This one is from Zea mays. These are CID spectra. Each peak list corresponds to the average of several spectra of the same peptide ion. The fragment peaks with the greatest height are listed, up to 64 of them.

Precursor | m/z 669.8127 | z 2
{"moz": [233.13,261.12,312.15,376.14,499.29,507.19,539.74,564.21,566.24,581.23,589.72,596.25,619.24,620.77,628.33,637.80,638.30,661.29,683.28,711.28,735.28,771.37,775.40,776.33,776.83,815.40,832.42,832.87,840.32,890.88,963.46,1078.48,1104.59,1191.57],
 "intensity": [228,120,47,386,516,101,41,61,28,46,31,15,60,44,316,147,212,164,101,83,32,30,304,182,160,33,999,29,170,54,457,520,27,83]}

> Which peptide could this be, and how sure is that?
M[Oxidation]LDMGFEPQVR, probability 0.99

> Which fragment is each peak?
499.29 → y4
628.33 → y5
775.40 → y6
832.42 → y7
963.46 → y8
1078.48 → y9
539.74 → y9^2
1191.57 → y10
261.12 → b2
376.14 → b3
507.19 → b4
564.21 → b5
711.28 → b6
840.32 → b7
815.40 → y7-NH3
312.15 → b3-CH4SO
233.13 → a2
683.28 → a6
637.80 → prec-CH4SO^2
661.29 → prec-NH3^2
638.30 → prec-CH4SO^2 iso1

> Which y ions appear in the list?
y4, y5, y6, y7, y8, y9 and y10.

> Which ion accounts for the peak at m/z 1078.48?
m/z 1078.48 represents y9, namely the last 9 residues (DMGFEPQVR), charge 1+.

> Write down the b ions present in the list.
b2, b3, b4, b5, b6 and b7.